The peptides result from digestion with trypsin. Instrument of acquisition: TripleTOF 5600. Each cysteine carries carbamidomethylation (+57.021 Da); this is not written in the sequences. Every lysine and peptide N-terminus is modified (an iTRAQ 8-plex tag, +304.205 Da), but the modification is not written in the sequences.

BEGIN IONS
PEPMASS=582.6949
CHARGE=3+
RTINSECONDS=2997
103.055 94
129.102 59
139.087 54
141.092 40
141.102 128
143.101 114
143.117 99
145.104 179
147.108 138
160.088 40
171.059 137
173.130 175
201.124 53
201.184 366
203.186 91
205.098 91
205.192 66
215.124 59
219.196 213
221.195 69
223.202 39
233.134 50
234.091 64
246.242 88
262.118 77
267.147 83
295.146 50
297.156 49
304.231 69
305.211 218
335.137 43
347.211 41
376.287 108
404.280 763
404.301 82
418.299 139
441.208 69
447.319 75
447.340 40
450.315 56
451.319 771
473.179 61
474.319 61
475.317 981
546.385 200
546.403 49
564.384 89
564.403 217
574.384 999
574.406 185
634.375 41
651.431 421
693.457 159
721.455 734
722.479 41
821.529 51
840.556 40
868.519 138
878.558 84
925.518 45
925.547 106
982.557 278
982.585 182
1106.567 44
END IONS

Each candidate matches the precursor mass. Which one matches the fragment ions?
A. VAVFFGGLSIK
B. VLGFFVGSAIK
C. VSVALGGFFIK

VAVFFGGLSIK, choice A. A count of matched b and y ions gives 12 for A, 8 for B and 3 for C.

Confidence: almost certain, 99%
Peak labels:
mz,ion
574.38,b(3)
475.32,b(2)
451.32,y(1)
404.28,b(1)
721.46,b(4)
651.43,y(3)
982.56,b(7)
305.21,tag ion
564.40,y(2)
546.39,a(3)
693.46,a(4)
868.52,b(5)
376.29,a(1)
925.55,b(6)
205.10,int FG
878.56,y(6)
262.12,int FGG
447.32,a(2)
201.12,int LS
821.53,y(5)